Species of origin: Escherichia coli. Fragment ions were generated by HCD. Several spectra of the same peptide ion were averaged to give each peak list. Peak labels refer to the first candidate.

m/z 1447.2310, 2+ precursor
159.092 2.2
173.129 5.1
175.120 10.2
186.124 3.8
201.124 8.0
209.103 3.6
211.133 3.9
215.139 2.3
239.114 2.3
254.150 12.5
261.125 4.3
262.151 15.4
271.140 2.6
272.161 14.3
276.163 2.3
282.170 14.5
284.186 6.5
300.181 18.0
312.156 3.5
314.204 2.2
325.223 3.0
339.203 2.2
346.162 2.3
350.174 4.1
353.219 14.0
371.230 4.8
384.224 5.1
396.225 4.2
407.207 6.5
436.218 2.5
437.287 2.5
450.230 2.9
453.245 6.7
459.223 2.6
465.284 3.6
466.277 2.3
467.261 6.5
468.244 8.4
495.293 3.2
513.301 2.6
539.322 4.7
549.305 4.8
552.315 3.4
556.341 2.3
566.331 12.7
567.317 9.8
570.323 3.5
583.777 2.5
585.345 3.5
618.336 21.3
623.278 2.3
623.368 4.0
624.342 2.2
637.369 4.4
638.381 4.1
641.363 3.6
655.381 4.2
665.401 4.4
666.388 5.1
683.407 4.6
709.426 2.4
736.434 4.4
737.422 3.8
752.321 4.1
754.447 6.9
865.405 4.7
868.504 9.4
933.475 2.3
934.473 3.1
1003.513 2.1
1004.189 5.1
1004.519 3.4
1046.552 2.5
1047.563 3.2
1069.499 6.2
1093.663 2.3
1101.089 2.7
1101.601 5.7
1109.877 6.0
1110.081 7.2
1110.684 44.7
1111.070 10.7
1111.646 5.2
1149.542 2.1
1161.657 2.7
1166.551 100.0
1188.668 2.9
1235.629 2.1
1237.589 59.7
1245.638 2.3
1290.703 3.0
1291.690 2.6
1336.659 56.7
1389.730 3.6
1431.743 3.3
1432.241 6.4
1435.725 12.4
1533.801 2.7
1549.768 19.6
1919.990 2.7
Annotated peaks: 173.129 a2, 175.120 y1, 201.124 b2, 215.139 int. IT, 254.150 b3-H2O, 272.161 b3, 276.163 y2, 314.204 int. ITV, 371.230 int. GITV, 384.224 int. NVVA, 407.207 y3, 623.278 y5, 752.321 y6, 865.405 y7, 1069.499 y9, 1166.551 y10, 1235.629 b24-NH3 2+, 1237.589 y11, 1336.659 y12, 1435.725 y13, 1549.768 y14, 1919.990 y18
Best candidate: SLAC(cam)EVASRGITVNVVAPGFIETDMTR (prob. 0.99)
Modifications: carbamidomethylation on C4 | Chemical formula: C123H205N35O41S2 | Calculated mass: 2892.4474 Da | Matched intensity: 45% | Cleavages seen: 15 of 26 | Order taken from the database: S1-L2, C4-R9, G10-V13, G19-F20, T23-D24